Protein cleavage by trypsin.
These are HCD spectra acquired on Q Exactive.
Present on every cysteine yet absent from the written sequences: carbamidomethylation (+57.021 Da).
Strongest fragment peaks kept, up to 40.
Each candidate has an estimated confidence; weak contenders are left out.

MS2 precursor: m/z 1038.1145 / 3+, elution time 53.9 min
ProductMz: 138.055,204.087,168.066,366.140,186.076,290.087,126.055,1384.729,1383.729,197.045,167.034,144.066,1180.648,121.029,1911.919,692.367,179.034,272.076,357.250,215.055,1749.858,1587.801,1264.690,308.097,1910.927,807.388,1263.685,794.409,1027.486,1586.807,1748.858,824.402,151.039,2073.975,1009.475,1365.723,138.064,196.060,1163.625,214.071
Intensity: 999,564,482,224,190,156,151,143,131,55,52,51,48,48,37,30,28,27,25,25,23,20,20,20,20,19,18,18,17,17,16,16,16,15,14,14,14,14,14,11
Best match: unassigned
Precursor neutral mass: 3111.322 Da